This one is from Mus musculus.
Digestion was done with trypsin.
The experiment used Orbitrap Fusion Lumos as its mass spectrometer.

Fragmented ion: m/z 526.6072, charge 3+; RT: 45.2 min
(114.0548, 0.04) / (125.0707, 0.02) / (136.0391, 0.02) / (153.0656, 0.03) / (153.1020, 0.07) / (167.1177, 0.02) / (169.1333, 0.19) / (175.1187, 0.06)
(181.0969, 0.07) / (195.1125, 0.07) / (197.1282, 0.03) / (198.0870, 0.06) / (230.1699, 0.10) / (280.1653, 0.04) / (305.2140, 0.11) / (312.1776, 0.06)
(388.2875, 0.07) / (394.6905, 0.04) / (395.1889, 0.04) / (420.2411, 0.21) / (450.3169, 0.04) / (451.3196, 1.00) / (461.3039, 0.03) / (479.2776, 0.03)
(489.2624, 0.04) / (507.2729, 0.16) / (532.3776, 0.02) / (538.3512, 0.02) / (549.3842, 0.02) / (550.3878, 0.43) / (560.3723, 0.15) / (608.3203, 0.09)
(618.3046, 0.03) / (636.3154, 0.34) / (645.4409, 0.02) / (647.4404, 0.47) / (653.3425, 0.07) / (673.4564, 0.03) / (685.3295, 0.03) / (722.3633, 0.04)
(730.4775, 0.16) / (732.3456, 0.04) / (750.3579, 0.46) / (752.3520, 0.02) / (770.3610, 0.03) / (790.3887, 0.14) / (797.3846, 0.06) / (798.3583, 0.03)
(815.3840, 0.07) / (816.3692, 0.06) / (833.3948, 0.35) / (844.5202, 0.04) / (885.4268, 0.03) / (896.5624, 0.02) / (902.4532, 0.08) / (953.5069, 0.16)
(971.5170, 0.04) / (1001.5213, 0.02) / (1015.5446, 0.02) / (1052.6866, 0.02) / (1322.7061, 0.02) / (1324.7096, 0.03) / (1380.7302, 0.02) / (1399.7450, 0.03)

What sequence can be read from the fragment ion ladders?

The neutral mass is 1576.800 Da for the 3+ precursor at m/z 526.6072.

The y ladder begins at 19.018 (water plus a proton) and is read from the C-terminus:
y1 451.3196: +432.3018 = K(+304.21)
y2 550.3878: +99.0682 = V
y3 647.4404: +97.0526 = P
Whole peptide (MH+) minus the last y ion: 930.37 = unidentified residues

b series, read from the N-terminus, beginning at a proton (1.007):
b1 420.2411: +419.2338 = D with the terminal +304.21
b2 507.2729: +87.0318 = S
b3 636.3154: +129.0425 = E
b4 750.3579: +114.0425 = N

Given the precursor mass, the b ion at 750.3579 and the y ion at 647.4404 break bonds that are 181.02 apart: T(+79.97)

The peptide [TMTpro]-DSENT[Phospho]PVK[TMTpro] is the match, with a theoretical mass of 1576.799 Da.

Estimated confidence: 0.99
Ion assignments:
ion	m/z
internal PV-CO	169.1333
internal PV	197.1282
intact tag	305.2140
b1	420.2411
y1	451.3196
a2	479.2776
b2-H2O	489.2624
b2	507.2729
y2-H2O	532.3776
y2	550.3878
a3	608.3203
b3-H2O	618.3046
b3	636.3154
y3	647.4404
a4	722.3633
y4-H3PO4	730.4775
b4-H2O	732.3456
b4	750.3579
b5-H3PO4	833.3948
y5-H3PO4	844.5202